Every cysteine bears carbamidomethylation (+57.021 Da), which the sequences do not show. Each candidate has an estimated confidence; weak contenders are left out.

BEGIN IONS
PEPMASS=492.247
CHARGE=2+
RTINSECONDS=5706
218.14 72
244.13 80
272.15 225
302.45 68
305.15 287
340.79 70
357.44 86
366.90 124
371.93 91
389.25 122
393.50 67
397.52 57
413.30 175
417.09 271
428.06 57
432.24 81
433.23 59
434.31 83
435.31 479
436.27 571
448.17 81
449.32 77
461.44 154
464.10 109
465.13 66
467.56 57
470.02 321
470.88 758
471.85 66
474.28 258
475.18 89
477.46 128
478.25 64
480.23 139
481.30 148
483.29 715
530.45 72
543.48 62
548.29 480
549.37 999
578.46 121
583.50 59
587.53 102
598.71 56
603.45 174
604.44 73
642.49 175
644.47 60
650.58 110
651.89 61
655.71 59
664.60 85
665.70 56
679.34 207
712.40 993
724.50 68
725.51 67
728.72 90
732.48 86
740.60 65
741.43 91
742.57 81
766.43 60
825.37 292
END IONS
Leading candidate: [+43.0058]-DLYLMSAK (confidence 85%); or other (confidence 15%)
PTMs: carbamylation on the N-terminus
Theoretical neutral mass: 982.4794 Da
Matched intensity: 50%
Bond coverage: 6 of 7
Taxon: Bacillus subtilis
Observed mass: 982.479 Da
Residues whose order the peaks leave open: A7-K8
Peak assignments: y2 = 218.14, a2 = 244.13, b2 = 272.15, y3 = 305.15, y7^2 = 413.30, b3 = 435.31, y4 = 436.27, parent-H2O^2 = 483.29, b4 = 548.29, y5 = 549.37, b5 = 679.34, y6 = 712.40, b6 = 766.43, y7 = 825.37

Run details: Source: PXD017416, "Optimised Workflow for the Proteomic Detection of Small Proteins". Species: Bacillus subtilis subsp. subtilis str. 168. Conditions of this sample: strain: 168 trp+; material: cells; extract: Lys-C digest; method: LTQ Orbitrap Elite, CID. Precursors were fragmented using CID. Low-resolution MS/MS; allow 0.5 m/z on fragment masses.